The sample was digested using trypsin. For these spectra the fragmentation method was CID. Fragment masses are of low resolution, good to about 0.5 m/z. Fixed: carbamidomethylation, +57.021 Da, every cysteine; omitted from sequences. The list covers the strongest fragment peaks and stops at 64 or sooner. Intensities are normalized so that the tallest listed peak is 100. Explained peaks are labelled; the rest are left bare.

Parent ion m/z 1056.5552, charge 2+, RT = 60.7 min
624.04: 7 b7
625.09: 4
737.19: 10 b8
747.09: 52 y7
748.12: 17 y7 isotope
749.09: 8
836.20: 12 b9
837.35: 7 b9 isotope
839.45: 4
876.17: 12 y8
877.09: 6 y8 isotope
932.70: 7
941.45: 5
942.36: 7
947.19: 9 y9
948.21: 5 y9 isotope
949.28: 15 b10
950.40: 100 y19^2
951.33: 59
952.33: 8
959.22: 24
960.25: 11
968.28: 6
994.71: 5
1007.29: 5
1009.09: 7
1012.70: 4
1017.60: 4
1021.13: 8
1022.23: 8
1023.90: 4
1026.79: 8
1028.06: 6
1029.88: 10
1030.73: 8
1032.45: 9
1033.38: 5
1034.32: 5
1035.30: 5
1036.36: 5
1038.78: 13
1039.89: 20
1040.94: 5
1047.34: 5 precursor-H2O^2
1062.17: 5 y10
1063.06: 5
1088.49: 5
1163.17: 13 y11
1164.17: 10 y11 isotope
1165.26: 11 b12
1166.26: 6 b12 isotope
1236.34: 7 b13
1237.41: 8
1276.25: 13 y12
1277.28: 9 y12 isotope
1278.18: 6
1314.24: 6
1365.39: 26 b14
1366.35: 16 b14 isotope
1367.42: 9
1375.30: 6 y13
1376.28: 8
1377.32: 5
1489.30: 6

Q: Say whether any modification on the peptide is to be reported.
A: None to report.

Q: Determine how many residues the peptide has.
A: 21 residues in total.

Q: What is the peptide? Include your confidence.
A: VIPSGGIIVLTDAEPNTCGAK
Match confidence: near certain, 99%

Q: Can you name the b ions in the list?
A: b7, b8, b9, b10, b12, b13 and b14.

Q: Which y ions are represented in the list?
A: y7, y8, y9, y10, y11, y12, y13 and y19.

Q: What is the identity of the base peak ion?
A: Ion: y19^2. m/z: 950.40. Corresponds to the last 19 residues (PSGGIIVLTDAEPNTCGAK), charge 2+.